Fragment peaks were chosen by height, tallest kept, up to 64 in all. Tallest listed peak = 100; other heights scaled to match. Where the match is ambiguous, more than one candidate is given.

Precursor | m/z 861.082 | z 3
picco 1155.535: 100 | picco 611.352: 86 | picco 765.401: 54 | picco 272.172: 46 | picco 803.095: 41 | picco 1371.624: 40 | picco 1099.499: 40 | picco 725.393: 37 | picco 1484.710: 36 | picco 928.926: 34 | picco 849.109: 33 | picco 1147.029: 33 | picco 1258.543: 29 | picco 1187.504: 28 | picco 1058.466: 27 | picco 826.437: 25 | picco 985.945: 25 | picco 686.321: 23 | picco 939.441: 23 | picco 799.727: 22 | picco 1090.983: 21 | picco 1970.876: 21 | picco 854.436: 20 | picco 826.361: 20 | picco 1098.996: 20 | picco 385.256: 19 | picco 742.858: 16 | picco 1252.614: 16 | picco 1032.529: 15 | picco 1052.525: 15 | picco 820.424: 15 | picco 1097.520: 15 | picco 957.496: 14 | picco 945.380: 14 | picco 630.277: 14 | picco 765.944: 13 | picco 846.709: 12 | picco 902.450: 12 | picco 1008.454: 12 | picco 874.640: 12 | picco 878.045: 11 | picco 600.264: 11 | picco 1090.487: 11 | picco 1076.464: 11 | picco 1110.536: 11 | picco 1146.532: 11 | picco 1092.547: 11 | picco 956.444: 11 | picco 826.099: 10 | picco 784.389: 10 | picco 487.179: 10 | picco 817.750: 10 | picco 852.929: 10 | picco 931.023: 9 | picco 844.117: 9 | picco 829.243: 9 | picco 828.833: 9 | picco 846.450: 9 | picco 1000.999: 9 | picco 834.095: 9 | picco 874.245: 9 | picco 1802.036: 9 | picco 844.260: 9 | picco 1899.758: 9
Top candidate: LSDEQENEIEALLDQENPELPR, probability 99%
Molecular formula: C108H173N29O44
Backbone bonds with an ion: 11 of 21
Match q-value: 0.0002
Protein match: Phosphoglucosamine mutase (glmM, P65704)
Location: 121-142
Species: Staphylococcus aureus
Measured neutral mass: 2580.224 Da
Order not fixed by the main ion series: L1-E8, D14-Q15, P18-E19, P21-R22
Matched peaks:
  272.172 y2
  385.256 y3
  487.179 internal DQEN
  611.352 y5
  725.393 y6
  854.436 y7
  945.380 b8
  1058.466 b9
  1097.520 y9
  1187.504 b10
  1258.543 b11
  1371.624 b12
  1484.710 b13
  1970.876 b17

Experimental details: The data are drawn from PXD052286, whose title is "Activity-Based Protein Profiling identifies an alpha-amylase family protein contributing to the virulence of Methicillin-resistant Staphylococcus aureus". In terms of species, the sample is from Staphylococcus aureus. Sample conditions: strain: USA300 JE2; material: cells; medium: tryptic soy agar with 100 mM MgCl2; time: 24 h growth; extract: streptavidin enrichment of probe-labelled proteins. Protein cleavage by trypsin. Note that the data were acquired on LTQ Orbitrap with CID fragmentation.